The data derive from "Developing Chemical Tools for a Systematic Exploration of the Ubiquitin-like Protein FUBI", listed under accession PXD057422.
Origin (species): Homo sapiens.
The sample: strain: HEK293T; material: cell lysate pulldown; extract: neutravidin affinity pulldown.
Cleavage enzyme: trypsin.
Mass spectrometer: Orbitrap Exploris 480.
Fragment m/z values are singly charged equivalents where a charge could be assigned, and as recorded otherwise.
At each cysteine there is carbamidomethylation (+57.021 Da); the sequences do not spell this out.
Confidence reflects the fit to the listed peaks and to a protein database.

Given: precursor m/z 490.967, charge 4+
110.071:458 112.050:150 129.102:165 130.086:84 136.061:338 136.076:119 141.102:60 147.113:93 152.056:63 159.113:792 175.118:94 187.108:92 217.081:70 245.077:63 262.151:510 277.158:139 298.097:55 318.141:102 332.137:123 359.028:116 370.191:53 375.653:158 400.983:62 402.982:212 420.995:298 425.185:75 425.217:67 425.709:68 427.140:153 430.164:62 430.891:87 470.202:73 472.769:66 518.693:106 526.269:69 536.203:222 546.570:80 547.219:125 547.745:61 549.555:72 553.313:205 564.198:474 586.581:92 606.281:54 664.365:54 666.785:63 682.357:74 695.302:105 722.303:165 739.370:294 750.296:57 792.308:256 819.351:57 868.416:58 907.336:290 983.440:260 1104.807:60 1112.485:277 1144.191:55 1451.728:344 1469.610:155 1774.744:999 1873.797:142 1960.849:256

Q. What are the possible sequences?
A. SVHCEHVEDEGESRYK [very strong, 99%]

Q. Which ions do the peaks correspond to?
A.
mz,ion
147.113,y(1)
553.313,y(4)
277.158,y(4)++
682.357,y(5)
739.370,y(6)
370.191,y(6)++
868.416,y(7)
983.440,y(8)
1112.485,y(9)
606.281,y(10)++
819.351,y(13)++
546.570,y(13)+++
1774.744,y(14)
1873.797,y(15)
187.108,b(2)
750.296,b(6)
375.653,b(6)++
425.185,b(7)++
547.219,b(9)++
129.102,y(1)-H2O
130.086,y(1)-NH3
425.709,y(7)-H2O++
547.745,y(9)-H2O++
159.113,a(2)
722.303,a(6)
1960.849,prec
217.081,int. ES
245.077,int. ED
298.097,int. HC
427.140,int. HCE
564.198,int. HCEH
110.071,imm(H)
136.076,imm(Y)

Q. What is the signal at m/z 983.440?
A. The m/z 983.440 peak is y(8), meaning the last 8 residues (DEGESRYK), charge 1+.

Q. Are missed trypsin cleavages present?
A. Uncut after R14; total 1.